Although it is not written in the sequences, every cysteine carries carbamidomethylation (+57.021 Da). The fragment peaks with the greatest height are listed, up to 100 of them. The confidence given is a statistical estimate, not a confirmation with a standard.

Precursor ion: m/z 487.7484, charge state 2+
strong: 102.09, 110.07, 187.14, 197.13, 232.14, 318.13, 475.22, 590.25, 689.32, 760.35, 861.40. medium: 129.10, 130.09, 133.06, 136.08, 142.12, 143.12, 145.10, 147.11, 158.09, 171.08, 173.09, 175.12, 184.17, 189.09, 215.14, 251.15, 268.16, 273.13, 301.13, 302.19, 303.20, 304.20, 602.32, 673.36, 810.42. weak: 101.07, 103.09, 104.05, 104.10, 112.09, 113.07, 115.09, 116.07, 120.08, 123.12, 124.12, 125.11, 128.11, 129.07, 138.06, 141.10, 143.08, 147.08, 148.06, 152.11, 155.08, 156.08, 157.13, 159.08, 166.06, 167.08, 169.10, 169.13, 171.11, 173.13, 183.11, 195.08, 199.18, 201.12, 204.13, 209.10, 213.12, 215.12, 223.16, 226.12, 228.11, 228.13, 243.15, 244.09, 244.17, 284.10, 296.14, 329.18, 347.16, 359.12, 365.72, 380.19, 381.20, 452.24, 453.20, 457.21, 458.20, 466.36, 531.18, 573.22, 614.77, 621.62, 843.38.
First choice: ITAVDQDGR, 0.99
Mods: none
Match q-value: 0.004
Order taken from the database: none
Labelled peaks: immonium Q (101.07), immonium R-17 (112.09), y1-17 (158.09), y1 (175.12), a2 (187.14), b2-18 (197.13), y2-17 (215.12), b2 (215.14), y2 (232.14), b3-18 (268.16), y3 (347.16), int(DQD) (359.12), y4-18 (457.21), y4-17 (458.20), y4 (475.22), y5-17 (573.22), y5 (590.25), y6 (689.32), y7 (760.35), y8-18 (843.38), y8 (861.40)

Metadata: Protease for the digest: trypsin. Instrument | Q Exactive. Processing: isotope clusters collapsed and converted to charge 1; other peaks left as measured.